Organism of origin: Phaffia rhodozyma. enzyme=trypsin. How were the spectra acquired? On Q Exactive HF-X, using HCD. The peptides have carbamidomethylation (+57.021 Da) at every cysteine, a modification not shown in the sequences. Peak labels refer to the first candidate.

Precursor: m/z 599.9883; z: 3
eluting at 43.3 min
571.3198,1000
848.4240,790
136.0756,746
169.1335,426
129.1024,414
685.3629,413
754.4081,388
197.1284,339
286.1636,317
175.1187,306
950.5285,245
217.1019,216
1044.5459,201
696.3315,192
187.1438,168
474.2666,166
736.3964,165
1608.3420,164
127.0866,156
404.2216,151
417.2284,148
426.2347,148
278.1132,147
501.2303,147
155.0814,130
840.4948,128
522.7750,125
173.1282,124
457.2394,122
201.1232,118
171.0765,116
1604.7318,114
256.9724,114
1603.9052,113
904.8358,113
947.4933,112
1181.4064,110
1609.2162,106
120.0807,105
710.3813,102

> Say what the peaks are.
175.12: y1 +R, 474.27: y4 +AVE, 571.32: y5 +P, 286.16: y5 2+, 685.36: y6 +N, 848.42: y7 +Y, 947.49: y8 +V, 1044.55: y9 +P, 522.78: y9 2+, 155.08: b2 +GP, 457.24: b5 +SSK, 754.41: b8 +PVT, 426.23: b9 2+ +P, 950.53: b10 +V, 736.40: b8-H2O, 417.23: b9-H2O 2+, 127.09: a2, 169.13: int PV-CO, 173.13: int VT-CO, 197.13: int PV, 201.12: int VT, 278.11: int YN, 136.08: immonium Y

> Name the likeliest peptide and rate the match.
  GPSSKPVTPVYNPAVER [high, 99%]

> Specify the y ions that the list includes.
y1, y4, y5, y6, y7, y8 and y9.

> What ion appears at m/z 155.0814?
It is b2 at m/z 155.0814: the first 2 residues (GP), charge 1+.